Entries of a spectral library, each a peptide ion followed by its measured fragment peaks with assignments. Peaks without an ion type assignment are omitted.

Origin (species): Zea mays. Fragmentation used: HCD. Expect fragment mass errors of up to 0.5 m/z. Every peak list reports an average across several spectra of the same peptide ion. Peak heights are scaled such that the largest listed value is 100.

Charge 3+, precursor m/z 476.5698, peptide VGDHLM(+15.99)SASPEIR
157.1 9 [b2]
175.2 43 [y1]
244.2 17 [a3]
257.7 35 [y4++]
271.2 10 [y2-NH3]
288.3 78 [y2]
369.8 10 [b7-H2O++]
399.4 8 [y3-H2O]
405.4 8 [b8-H2O++]
409.3 11 [b4]
417.3 26 [y3]
494.4 9 [a5]
497.4 15 [y4-NH3 or b10-H2O++]
514.4 100 [y4]
515.4 20 [y4 M+1]
522.3 14 [b5]
579.2 11 [y10++]
601.4 72 [y5]
602.4 18 [y5 M+1]
669.5 10 [b6]
672.5 13 [y6]
738.5 16 [b7-H2O]
756.4 16 [b7]
759.5 28 [y7]
906.5 11 [y8]
ID confidence: very high, 99%

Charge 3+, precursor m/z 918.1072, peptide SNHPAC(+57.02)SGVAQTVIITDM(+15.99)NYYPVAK
218.2 32 [y2]
414.4 100 [y4]
507.3 7 [b5]
555.5 10 [b11++]
597.0 66 [b12-H2O++]
605.9 25 [b12++]
655.5 11 [b13++]
667.4 8 [b6]
854.5 17 [y7]
882.5 10 [a9]
910.5 43 [b9]
981.5 29 [b10]
1192.6 17 [b12-H2O]
1210.6 10 [b12]
1217.6 34 [y10]
1291.7 10 [b13-H2O]
1309.7 15 [b13]
1310.7 12 [b13 M+1]
1422.8 14 [b14]
1423.8 9 [b14 M+1]
1443.8 15 [y12]
1535.8 8 [b15]
ID confidence: very high, 99%

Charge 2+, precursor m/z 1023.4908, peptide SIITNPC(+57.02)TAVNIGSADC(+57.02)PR
173.2 28 [a2]
175.1 8 [y1]
201.1 28 [b2]
272.2 10 [y2]
314.3 11 [b3]
397.4 12 [b4-H2O]
415.3 10 [b4 or y3-NH3]
432.3 28 [y3]
511.5 10 [b5-H2O]
529.4 13 [b5]
618.5 9 [y5]
626.4 8 [b6]
705.4 14 [y6]
759.6 27 [y14++]
762.5 53 [y7]
763.4 12 [y7 M+1]
875.5 19 [y8]
989.5 48 [y9]
990.5 14 [y9 M+1]
1088.6 28 [y10]
1089.6 9 [y10 M+1]
1159.6 24 [y11]
1160.6 8 [y11 M+1]
1260.7 20 [y12]
1261.7 8 [y12 M+1]
1420.7 12 [y13]
1517.8 100 [y14]
1518.8 46 [y14 M+1]
1631.8 9 [y15]
1632.9 7 [y15 M+1]
1732.9 7 [y16]
ID confidence: very high, 99%

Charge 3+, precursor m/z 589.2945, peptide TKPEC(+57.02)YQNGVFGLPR
136.1 50 [Imm-Y]
175.2 25 [y1]
212.2 21 [b2-H2O]
230.1 42 [b2]
255.1 45 [y2-NH3]
272.2 39 [y2]
385.4 12 [y3]
442.4 100 [y4]
443.4 21 [y4 M+1]
688.5 27 [y6]
745.5 34 [y7]
859.5 39 [y8]
860.6 21 [y8 M+1]
1078.5 23 [b9]
1079.5 14 [b9 M+1]
ID confidence: very high, 99%